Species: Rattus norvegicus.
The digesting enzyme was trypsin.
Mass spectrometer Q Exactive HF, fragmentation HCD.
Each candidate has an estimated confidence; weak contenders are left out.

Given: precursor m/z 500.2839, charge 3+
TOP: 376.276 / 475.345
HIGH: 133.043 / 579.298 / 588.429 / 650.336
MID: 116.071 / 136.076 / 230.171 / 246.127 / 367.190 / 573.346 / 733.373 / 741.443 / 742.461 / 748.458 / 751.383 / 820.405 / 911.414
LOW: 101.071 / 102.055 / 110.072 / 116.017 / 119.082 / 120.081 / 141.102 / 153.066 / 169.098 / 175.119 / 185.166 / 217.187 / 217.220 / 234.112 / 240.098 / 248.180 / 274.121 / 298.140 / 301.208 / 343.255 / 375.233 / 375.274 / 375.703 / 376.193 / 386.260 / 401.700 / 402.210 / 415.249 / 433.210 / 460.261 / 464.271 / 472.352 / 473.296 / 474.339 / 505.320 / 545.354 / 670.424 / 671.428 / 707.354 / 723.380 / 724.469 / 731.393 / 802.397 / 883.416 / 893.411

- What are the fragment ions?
  376.276 (y1 +K[+229.1629]) | 475.345 (y2 +V) | 588.429 (y3 +L) | 748.458 (y4 +C[+57.0215]) | 301.208 (b1 +[+229.1629]-A) | 464.271 (b2 +Y) | 579.298 (b3 +D) | 650.336 (b4 +A) | 751.383 (b5 +T) | 911.414 (b6 +C[+57.0215]) | 733.373 (b5-H2O) | 893.411 (b6-H2O) | 883.416 (a6) | 246.127 (internal-C[+57.0215]L-CO) | 274.121 (internal-C[+57.0215]L) | 133.043 (Imm-C(cam)) | 136.076 (Imm-Y) | 230.171 (intact tag)

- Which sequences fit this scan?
  1) [+229.1629]-AYDATC[+57.0215]LVK[+229.1629] (secure, 99%)

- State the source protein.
  S-formylglutathione hydrolase (Esd, B0BNE5), residues 201 to 209.

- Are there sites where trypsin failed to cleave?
  Zero.

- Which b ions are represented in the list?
  b1, b2, b3, b4, b5 and b6.

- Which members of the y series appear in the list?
  y1, y2, y3 and y4.